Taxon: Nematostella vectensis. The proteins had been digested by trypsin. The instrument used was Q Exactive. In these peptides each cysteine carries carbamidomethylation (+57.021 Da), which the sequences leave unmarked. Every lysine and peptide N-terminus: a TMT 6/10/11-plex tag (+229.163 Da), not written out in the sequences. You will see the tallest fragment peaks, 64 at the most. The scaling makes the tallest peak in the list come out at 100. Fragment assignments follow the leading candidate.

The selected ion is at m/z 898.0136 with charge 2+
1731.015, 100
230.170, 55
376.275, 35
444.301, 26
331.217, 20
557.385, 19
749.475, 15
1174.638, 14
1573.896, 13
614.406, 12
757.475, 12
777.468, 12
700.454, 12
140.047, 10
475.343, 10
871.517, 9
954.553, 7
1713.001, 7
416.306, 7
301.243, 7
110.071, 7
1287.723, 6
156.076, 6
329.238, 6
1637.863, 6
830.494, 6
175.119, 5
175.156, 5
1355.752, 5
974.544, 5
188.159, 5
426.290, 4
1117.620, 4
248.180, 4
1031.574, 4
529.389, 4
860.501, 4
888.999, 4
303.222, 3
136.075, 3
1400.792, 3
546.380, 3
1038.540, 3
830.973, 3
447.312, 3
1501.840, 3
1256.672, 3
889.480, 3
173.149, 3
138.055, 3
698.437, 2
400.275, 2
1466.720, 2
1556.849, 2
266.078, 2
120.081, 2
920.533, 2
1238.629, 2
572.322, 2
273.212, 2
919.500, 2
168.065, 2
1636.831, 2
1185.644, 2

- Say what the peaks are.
  376.28 -> y1, 475.34 -> y2, 546.38 -> y3, 700.45 -> y5, 757.48 -> y6, 871.52 -> y7, 1238.63 -> y10, 331.22 -> b1, 444.30 -> b2, 557.39 -> b3, 614.41 -> b4, 777.47 -> b5, 1038.54 -> b7, 954.55 -> y8-CH4SO, 1117.62 -> y9-CH4SO, 1174.64 -> y10-CH4SO, 1287.72 -> y11-CH4SO, 426.29 -> b2-H2O, 860.50 -> b6-CH4SO, 974.54 -> b7-CH4SO, 1031.57 -> b8-CH4SO, 1185.64 -> b10-CH4SO, 1355.75 -> b12-CH4SO, 303.22 -> a1, 416.31 -> a2, 529.39 -> a3, 749.48 -> a5, 889.00 -> p-H2O++, 136.08 -> Imm-Y, 230.17 -> cleaved tag

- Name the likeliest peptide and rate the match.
  TILGYM(ox)NGPGAVK
Certainty: near certain, 99%